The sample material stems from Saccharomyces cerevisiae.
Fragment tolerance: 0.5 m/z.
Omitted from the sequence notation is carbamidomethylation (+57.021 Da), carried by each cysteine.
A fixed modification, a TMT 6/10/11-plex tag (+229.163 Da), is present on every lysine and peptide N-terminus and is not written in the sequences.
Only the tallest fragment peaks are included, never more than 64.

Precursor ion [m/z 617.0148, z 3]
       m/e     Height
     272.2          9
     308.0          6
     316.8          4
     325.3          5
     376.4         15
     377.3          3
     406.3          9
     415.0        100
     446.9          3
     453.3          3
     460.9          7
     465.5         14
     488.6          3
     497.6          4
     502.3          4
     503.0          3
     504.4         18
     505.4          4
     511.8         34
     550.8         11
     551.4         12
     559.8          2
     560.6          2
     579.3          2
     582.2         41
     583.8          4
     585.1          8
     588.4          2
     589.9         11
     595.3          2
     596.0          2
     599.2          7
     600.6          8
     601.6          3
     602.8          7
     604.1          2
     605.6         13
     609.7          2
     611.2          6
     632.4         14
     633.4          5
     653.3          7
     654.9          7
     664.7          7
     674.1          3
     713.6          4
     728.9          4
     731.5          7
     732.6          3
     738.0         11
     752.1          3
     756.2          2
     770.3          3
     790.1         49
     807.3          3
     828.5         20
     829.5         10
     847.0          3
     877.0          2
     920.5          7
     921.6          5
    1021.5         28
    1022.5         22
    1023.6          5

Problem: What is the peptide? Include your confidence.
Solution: M(+15.99)EFPGLTPVQQK
P(correct): 99%
Lower-ranked matches: none found

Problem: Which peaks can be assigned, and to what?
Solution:
ion	m/z
y5 2+	415.0
b7	1021.5
b7 isotope	1022.5
y5	828.5
y2	504.4
y1	376.4
y3	632.4
y6 2+	465.5
b8-H2O 2+ or y8 2+	550.8
y9-H2O 2+	589.9
y5 isotope	829.5
y4	731.5
b3	653.3
b6	920.5
b6 isotope	921.6
y3 isotope	633.4
y2 isotope	505.4
y4 isotope	732.6
b5	807.3

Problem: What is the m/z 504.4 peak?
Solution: Ion: y2. m/z: 504.4. Corresponds to the last 2 residues (QK), charge 1+.

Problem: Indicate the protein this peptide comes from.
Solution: ATP-dependent RNA helicase MSS116, mitochondrial (MSS116, P15424), residues 124 to 135.

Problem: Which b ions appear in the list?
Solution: b3, b5, b6 and b7.